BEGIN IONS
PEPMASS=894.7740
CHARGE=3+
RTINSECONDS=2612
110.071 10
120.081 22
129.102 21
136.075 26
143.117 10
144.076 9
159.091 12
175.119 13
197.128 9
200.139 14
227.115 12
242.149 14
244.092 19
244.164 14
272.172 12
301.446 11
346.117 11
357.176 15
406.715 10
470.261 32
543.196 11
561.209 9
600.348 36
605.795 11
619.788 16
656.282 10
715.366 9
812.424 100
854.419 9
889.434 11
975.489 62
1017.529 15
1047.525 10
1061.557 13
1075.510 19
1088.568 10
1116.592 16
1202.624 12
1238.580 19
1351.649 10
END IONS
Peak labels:
812.424	y_7
975.489	y_8
600.348	y_5
470.261	int(LENI)
136.075	Y immonium
120.081	F immonium
1238.580	b_9
244.092	int(EN)
1075.510	b_8
619.788	b_9++
357.176	int(LEN)
242.149	b_2
175.119	y_1
272.172	y_2
1202.624	y_10
159.091	W immonium
889.434	b_7
406.715	y_7++
1351.649	b_10
1088.568	y_9
715.366	y_6
854.419	b_13++
Possible sequences:
  LQC(+57.02)RPFSWYLENIYPDSQIPR: 99%
Formula: C123H180N32O34S
Calculated monoisotopic mass: 2681.3060 Da
Precursor error: -2.2 ppm
Explained intensity: 70%
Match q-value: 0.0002
Precursor neutral mass: 2681.300 Da

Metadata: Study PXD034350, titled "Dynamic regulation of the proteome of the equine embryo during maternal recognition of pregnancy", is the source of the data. The sample material stems from Equus caballus. Sample conditions: material: embryo (conceptus). Digestion was done with trypsin. Fragment spectra were generated by HCD and measured on Q Exactive HF.